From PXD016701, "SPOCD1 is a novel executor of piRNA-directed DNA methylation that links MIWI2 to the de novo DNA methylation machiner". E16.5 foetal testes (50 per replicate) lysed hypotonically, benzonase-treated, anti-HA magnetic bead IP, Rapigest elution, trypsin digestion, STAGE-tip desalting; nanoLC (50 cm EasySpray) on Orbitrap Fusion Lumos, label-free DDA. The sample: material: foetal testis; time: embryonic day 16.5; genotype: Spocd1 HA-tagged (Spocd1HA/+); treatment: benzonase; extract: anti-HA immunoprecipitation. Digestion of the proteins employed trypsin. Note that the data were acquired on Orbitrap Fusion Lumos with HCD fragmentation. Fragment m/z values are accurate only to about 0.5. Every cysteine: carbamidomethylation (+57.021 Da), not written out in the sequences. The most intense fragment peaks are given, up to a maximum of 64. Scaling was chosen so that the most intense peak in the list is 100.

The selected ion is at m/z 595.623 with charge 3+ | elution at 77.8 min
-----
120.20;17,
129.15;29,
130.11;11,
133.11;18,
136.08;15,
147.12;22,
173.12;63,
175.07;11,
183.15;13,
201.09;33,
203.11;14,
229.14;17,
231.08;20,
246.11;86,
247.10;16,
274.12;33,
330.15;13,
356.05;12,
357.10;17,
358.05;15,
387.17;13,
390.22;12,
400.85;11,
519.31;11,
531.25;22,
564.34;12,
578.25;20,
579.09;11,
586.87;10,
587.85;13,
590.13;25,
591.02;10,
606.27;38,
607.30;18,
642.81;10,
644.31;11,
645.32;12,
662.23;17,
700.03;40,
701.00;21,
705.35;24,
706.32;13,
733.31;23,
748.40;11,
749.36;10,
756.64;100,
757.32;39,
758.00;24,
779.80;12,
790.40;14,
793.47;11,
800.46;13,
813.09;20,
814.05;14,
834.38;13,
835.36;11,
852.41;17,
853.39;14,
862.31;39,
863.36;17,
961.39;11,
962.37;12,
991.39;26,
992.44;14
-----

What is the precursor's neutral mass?
From (m/z − 1.00728) × 3 we get 1783.847 Da.

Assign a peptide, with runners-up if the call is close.
  CLLCEKEFVSESGVK (almost certain)

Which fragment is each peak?
y1+ at 147.12, y4+ at 390.22, y5+ at 519.31, y6+ at 606.27, y7+ at 705.35, y8+ at 852.41, y12++ at 700.03, y13++ at 756.64, y14++ at 813.09, b2+ at 274.12, b3+ at 387.17, y2-NH3+ at 229.14, a1+ at 133.11, y2+ or a2+ at 246.11, immonium F at 120.20, y6+ M+1 at 607.30, y7+ M+1 at 706.32

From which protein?
Zinc finger protein 512 (Znf512, Q69Z99), residues 444 to 458 (not unique: other genes encoding it, 1).